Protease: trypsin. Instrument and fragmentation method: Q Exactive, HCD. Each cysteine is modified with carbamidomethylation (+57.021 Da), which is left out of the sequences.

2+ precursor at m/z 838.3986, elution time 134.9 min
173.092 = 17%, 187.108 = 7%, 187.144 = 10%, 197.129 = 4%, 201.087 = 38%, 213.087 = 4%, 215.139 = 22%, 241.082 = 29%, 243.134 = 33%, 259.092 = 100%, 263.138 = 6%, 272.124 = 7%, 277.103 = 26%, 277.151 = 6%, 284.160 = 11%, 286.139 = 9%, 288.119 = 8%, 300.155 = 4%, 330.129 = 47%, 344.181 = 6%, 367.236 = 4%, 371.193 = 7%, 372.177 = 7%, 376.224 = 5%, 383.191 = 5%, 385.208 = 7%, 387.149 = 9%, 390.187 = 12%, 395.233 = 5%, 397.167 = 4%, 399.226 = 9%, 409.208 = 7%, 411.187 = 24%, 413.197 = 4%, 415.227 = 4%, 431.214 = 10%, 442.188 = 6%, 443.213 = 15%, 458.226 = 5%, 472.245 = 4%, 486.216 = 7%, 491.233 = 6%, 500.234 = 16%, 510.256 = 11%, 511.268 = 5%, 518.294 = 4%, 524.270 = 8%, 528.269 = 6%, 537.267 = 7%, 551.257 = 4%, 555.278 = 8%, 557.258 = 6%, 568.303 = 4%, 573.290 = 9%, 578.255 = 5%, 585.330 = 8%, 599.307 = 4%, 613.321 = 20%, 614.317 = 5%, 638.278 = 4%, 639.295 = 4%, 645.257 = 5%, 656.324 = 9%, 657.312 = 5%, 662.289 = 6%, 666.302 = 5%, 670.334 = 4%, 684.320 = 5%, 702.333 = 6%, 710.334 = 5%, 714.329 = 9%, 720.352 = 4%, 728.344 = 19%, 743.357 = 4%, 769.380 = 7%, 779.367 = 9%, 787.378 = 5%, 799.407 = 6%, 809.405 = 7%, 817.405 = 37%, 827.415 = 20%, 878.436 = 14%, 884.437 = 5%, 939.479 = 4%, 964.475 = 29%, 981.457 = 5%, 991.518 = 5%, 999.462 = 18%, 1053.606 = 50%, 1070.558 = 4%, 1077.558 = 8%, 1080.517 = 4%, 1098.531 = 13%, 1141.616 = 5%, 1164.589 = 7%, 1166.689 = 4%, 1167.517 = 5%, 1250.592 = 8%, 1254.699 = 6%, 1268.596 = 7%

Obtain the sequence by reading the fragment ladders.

The precursor is at m/z 838.3986, its charge is 2+, and its neutral mass is 1674.783 Da.

y ladder as read from the C-terminus, with water plus a proton (19.018) as the base:
y2 277.103: +258.085 = perhaps E + E
y3 390.187: +113.084 = L/I
y4 491.233: +101.046 = T
MH+ - last y ion: 1184.56 = unidentified residues

Starting from a proton (1.007), the b series reads from the N-terminus:
b2 201.087: +200.080 = a gap, perhaps A + E
b3 330.129: +129.042 = E
b4 443.213: +113.084 = L/I
b5 500.234: +57.021 = G
b6 613.321: +113.087 = L/I
b7 728.344: +115.023 = D
b8 827.415: +99.071 = V
b9 884.437: +57.022 = G
b10 999.462: +115.025 = D
b11 1098.531: +99.069 = V

b 1098.531 plus y 491.233 differs from the neutral mass plus two protons by 87.03 = S

The steps fix {200.080}ELGLDVGDVSTL{258.085}, where a mass stands for residues that they leave open. L is written for L/I.

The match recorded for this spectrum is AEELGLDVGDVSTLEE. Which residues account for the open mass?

The gap of 200.080 is AE, calculated 200.080.
The gap of 258.085 is EE, calculated 258.085.
The whole peptide comes to 1674.784 Da, against 1674.783 measured.

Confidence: 99%
Annotated peaks: y2 at 277.103, y3 at 390.187, y4 at 491.233, b2 at 201.087, b3 at 330.129, b4 at 443.213, b5 at 500.234, b6 at 613.321, b7 at 728.344, b8 at 827.415, b9 at 884.437, b10 at 999.462, b11 at 1098.531, y2-H2O at 259.092, y3-H2O at 372.177, b7-H2O at 710.334, b8-H2O at 809.405, b10-H2O at 981.457, b11-H2O at 1080.517, b13-H2O at 1268.596, a2 at 173.092, int DVG at 272.124, int GLD at 286.139, int ELG at 300.155, int TLE at 344.181, int VGDV at 371.193, int GLDV at 385.208, int DVGD at 387.149, int LGLD at 399.226, int STLE at 431.214
Probably co-isolated: TADVAGDGTTTATVLAQAIFHEGLR (3+), giving b3 at 288.119, b5 at 458.226, y10 at 1141.616, y11 at 1254.699